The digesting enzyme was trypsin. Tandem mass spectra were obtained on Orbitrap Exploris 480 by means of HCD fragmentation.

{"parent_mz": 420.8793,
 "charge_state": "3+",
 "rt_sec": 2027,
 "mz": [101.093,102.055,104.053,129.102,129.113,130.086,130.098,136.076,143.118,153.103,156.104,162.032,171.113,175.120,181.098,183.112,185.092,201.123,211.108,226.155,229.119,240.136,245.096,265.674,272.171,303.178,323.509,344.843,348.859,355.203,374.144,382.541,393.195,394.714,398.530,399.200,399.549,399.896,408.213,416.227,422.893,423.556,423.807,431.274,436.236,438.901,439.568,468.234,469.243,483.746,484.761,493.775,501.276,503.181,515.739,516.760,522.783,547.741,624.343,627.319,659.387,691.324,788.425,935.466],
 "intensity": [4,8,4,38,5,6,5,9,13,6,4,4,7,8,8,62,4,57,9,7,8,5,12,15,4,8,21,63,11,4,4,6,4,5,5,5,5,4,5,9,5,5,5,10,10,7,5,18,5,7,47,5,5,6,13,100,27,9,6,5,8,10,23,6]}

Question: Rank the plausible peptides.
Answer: EVPM(ox)EEVKQR
Posterior probability: 99%
Other contenders: none close

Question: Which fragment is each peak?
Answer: 175.120: y1 | 303.178: y2 | 431.274: y3 | 265.674: y4++ | 659.387: y5 | 788.425: y6 | 394.714: y6++ | 935.466: y7 | 468.234: y7++ | 516.760: y8++ | 344.843: y8+++ | 229.119: b2 | 436.236: y7-CH4SO++ | 484.761: y8-CH4SO++ | 211.108: b2-H2O | 102.055: a1 | 201.123: a2 | 399.549: precursor-CH4SO+++ | 503.181: int. PM(ox)EE | 104.053: imm(M) | 129.113: imm(R)